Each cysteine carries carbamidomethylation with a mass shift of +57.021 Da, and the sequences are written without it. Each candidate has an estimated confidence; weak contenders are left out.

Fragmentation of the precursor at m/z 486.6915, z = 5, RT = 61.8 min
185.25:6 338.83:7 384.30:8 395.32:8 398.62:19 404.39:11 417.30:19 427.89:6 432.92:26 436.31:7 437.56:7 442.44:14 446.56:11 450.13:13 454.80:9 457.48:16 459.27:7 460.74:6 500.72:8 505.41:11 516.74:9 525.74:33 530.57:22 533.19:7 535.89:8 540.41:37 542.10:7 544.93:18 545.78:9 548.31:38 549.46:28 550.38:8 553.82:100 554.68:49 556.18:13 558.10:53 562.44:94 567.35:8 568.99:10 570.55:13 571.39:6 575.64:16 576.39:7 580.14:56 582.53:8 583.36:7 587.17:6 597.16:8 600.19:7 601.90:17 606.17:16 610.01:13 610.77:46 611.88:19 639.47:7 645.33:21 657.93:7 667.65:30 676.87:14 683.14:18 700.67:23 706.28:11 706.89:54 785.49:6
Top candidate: LAKALTSKGVKLLGSGGTAKMIRE
Posterior probability: 0.99
Modified residues: none | Formula: C106H193N31O31S | Mass error: +0.5 ppm | Backbone bonds with an ion: 8 of 23 | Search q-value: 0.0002 | Organism: Schizosaccharomyces pombe | Precursor neutral mass: 2428.421 Da
Peaks accounted for:
185.25 6 b2
338.83 7 y5²⁺
384.30 8 b4
395.32 8 unassigned
398.62 19 unassigned
404.39 11 unassigned
417.30 19 y3
427.89 6 unassigned
432.92 26 unassigned
436.31 7 unassigned
437.56 7 unassigned
442.44 14 unassigned
446.56 11 unassigned
450.13 13 unassigned
454.80 9 unassigned
457.48 16 unassigned
459.27 7 unassigned
460.74 6 unassigned
500.72 8 unassigned
505.41 11 unassigned
516.74 9 unassigned
525.74 33 unassigned
530.57 22 unassigned
533.19 7 unassigned
535.89 8 unassigned
540.41 37 unassigned
542.10 7 unassigned
544.93 18 unassigned
545.78 9 unassigned
548.31 38 y4
549.46 28 unassigned
550.38 8 unassigned
553.82 100 y11²⁺
554.68 49 unassigned
556.18 13 unassigned
558.10 53 unassigned
562.44 94 unassigned
567.35 8 unassigned
568.99 10 unassigned
570.55 13 unassigned
571.39 6 unassigned
575.64 16 unassigned
576.39 7 unassigned
580.14 56 unassigned
582.53 8 unassigned
583.36 7 unassigned
587.17 6 unassigned
597.16 8 unassigned
600.19 7 unassigned
601.90 17 unassigned
606.17 16 b12²⁺
610.01 13 unassigned
610.77 46 y12²⁺
611.88 19 unassigned
639.47 7 unassigned
645.33 21 y19³⁺
657.93 7 unassigned
667.65 30 unassigned
676.87 14 unassigned
683.14 18 unassigned
700.67 23 unassigned
706.28 11 unassigned
706.89 54 unassigned
785.49 6 unassigned

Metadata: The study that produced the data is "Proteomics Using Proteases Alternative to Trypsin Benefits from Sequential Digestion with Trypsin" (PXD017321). The origin of the sample is Schizosaccharomyces pombe OY26. Sample conditions: strain: oy26; material: whole cell lysate; extract: in-gel digest with GluC. The proteins were cleaved with Glu-C. Data were collected with CID fragmentation on LTQ Orbitrap Elite. Fragments were measured at unit resolution, so match them within 0.5 m/z.